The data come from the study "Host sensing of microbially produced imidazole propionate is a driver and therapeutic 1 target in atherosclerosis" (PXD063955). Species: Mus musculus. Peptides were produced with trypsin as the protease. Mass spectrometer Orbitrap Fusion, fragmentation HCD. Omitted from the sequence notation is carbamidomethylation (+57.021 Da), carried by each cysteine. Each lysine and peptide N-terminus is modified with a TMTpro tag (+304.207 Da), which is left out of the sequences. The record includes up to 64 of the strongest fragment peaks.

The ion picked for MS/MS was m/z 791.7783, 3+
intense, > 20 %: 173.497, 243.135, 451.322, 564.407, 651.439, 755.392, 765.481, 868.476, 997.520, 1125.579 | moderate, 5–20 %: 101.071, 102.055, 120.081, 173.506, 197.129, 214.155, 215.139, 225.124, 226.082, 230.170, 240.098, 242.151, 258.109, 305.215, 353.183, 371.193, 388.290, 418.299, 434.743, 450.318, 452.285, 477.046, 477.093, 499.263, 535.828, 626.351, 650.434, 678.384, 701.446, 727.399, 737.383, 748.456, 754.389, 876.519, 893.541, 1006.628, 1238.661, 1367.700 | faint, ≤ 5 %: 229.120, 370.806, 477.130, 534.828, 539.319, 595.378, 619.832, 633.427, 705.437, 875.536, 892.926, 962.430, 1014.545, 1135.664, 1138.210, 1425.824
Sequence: FSSELEQIELQNSIK
Probability correct: 0.99
Molecular formula: C93[13C]14H175N21[15N]4O34
Precursor error: +2.0 ppm
Explained intensity: 73%
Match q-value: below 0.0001
Species: Mus musculus
Labelled peaks:
451.322 → y1
564.407 → y2
651.439 → y3
765.481 → y4
893.541 → y5
1006.628 → y6
1135.664 → y7
452.285 → b1
539.319 → b2
626.351 → b3
755.392 → b4
868.476 → b5
997.520 → b6
1125.579 → b7
1238.661 → b8
1367.700 → b9
633.427 → y3-H2O
748.456 → y4-NH3
875.536 → y5-H2O
876.519 → y5-NH3
737.383 → b4-H2O
727.399 → a4
214.155 → internal QI-CO
215.139 → internal EL-CO
225.124 → internal EL-H2O
240.098 → internal EQ-H2O
242.151 → internal QI
243.135 → internal EL
258.109 → internal EQ
353.183 → internal LEQ-H2O
371.193 → internal LEQ
101.071 → imm(Q)
102.055 → imm(E)
120.081 → imm(F)
305.215 → intact tag